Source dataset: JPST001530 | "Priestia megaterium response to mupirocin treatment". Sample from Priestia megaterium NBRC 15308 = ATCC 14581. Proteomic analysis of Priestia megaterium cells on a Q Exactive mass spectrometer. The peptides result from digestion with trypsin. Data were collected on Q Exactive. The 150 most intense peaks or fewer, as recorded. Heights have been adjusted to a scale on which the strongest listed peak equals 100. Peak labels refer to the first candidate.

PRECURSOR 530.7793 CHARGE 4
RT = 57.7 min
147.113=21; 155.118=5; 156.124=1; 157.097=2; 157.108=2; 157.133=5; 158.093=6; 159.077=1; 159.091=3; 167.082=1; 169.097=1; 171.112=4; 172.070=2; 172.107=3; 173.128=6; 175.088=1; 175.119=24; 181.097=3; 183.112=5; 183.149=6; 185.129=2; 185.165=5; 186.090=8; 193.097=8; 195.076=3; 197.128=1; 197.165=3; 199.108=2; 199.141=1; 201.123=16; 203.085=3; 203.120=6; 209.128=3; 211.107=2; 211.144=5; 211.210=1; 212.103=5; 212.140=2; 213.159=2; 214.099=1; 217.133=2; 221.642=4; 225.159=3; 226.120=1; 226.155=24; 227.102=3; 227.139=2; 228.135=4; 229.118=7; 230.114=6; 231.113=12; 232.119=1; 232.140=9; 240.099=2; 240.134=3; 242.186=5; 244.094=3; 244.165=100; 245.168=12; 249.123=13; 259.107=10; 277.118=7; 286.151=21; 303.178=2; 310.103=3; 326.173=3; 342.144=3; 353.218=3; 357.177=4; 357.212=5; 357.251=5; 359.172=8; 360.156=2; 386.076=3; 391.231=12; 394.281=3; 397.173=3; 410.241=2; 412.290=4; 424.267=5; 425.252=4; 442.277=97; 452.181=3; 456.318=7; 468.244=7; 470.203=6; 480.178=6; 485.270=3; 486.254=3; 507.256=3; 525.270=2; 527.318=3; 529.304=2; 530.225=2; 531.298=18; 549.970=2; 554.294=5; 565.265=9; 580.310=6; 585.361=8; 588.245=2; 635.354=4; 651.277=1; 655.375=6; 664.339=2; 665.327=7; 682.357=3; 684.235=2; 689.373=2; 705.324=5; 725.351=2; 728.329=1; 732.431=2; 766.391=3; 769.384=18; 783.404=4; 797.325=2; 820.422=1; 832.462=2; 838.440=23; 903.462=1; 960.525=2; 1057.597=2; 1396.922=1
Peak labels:
y1 147.113
y2 244.165
y3 357.251
y4 456.318
y5 585.361
y6 732.431
b2 242.186
b3 357.212
y2-H2O 226.155
y2-NH3 227.139
b2-NH3 225.159
internal KDIE 486.254
y2 iso1 245.168
Top hit: LKDIEKMQEDGTFEVLPK
P(correct): 90%
Lower-ranked matches: -
Calculated mass: 2119.0871 Da
Error: +0.5 ppm
Bond coverage: 8 of 17
Source protein: Small ribosomal subunit protein uS2 (rpsB, A0A0B6ARJ5)
Order not shown by the fragments: L1-K2, I4-T12